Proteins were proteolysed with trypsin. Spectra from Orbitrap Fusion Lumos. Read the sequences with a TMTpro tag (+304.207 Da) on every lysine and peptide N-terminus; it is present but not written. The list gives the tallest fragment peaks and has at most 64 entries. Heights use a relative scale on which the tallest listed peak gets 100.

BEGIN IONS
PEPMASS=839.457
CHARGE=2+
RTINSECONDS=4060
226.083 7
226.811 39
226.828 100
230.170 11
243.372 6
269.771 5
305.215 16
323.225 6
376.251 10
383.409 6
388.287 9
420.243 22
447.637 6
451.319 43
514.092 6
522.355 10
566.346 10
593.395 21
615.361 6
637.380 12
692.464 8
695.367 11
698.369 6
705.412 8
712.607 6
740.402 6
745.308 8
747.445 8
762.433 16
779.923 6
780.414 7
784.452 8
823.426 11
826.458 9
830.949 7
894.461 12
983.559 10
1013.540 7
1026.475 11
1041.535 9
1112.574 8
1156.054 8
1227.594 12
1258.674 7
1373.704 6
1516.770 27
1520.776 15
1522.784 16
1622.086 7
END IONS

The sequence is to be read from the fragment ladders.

The neutral mass is 1676.899 Da for the 2+ precursor at m/z 839.457.

From the C-terminus, the y series, with water plus one proton (19.018) as its origin:
y1 451.319: +432.301 = K(+304.21)
y2 566.346: +115.027 = D
y3 637.380: +71.034 = A
y4 784.452: +147.072 = F
y? 1258.674: +474.222 = unidentified residues
Taking the last y ion from MH+ leaves 419.23 = D with the terminal +304.21

b ladder (N-terminus first), start = proton (1.007):
b1 420.243: +419.236 = D with the terminal +304.21
b? 695.367: +275.124 = possibly F + Q (order not shown)
b? 823.426: +128.059 = Q
b? 894.461: +71.035 = A
b? 1041.535: +147.074 = F
b? 1112.574: +71.039 = A
b? 1227.594: +115.020 = D
MH+ minus water minus the last b ion: 432.30 = K(+304.21)

These steps get as far as D[275.124 Da]QAFADK, leaving the gaps open.

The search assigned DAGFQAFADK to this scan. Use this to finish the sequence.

- AGF: calculated 275.127, observed 275.124
The peptide's calculated mass is 1676.902 Da.

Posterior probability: 99%
Peaks accounted for: {"y1": 451.319, "y2": 566.346, "y3": 637.380, "y4": 784.452, "y9": 1258.674, "b1": 420.243, "b4": 695.367, "b5": 823.426, "b6": 894.461, "b7": 1041.535, "b8": 1112.574, "b9": 1227.594, "a7": 1013.540, "parent-NH3^2+": 830.949, "whole tag": 305.215}